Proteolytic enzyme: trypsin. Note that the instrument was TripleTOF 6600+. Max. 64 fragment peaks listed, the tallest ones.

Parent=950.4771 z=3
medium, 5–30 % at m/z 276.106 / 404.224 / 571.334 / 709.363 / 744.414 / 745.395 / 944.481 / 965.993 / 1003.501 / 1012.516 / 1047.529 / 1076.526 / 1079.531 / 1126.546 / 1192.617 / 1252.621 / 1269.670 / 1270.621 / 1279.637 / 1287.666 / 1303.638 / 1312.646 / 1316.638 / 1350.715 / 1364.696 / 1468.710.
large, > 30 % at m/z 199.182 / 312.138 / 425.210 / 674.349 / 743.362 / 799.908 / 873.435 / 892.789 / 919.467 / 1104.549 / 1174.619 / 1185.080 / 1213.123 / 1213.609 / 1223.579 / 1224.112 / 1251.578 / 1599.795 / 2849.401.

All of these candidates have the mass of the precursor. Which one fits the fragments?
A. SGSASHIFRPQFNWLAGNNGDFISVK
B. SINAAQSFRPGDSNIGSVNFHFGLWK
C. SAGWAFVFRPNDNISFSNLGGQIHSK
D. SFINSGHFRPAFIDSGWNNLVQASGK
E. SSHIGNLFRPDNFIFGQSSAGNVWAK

The answer is E. Ion types: b and y; matched: 0 for A, 0 for B, 0 for C, 1 for D and 18 for E.

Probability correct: 0.99
Explained peaks:
m/z 404.224: y3
m/z 425.210: b4
m/z 674.349: y6
m/z 709.363: b7
m/z 743.362: b13++
m/z 745.395: y7
m/z 799.908: b14++
m/z 873.435: b15++
m/z 919.467: y9
m/z 944.481: prec-H2O+++
m/z 965.993: b17++
m/z 1012.516: b9
m/z 1047.529: y10
m/z 1079.531: b20-H2O++
m/z 1104.549: y11
m/z 1213.123: y22++
m/z 1223.579: b23++
m/z 1269.670: y23++
m/z 1316.638: b24++
m/z 1364.696: y13
m/z 1468.710: b13-NH3
m/z 2849.401: prec